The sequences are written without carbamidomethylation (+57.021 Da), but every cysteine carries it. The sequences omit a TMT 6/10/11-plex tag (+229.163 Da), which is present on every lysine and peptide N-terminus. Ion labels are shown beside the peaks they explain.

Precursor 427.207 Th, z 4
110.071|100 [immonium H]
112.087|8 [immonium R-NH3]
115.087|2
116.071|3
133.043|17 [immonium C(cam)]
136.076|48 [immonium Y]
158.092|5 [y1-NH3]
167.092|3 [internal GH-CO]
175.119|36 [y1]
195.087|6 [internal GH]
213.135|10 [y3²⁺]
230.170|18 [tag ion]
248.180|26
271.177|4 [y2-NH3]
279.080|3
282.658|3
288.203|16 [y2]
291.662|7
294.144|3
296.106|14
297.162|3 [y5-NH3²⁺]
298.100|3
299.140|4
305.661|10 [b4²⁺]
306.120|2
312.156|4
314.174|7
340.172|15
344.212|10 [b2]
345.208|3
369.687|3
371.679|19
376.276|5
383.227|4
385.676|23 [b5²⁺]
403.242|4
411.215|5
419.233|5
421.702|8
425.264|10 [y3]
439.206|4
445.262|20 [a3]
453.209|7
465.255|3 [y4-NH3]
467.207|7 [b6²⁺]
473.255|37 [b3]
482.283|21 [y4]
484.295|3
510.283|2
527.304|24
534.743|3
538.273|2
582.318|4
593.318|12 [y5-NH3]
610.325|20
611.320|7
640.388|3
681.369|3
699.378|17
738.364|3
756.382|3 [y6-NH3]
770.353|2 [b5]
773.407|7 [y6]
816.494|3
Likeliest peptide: GGEHCYYQGHIR
Certainty: 99%
Other contenders: -
Elemental formula: C71[13C]4H109N22[15N]O21S | Calculated monoisotopic mass: 1704.7994 Da | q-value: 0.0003 | Order not fixed by the main ion series: G1-G2, Y7-Q8

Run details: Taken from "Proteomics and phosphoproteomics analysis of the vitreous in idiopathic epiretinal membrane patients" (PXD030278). Sample: Homo sapiens. Recorded for this sample: material: vitreous humor. Digestion was done with trypsin. Which instrument and fragmentation? Orbitrap Exploris 480 and HCD.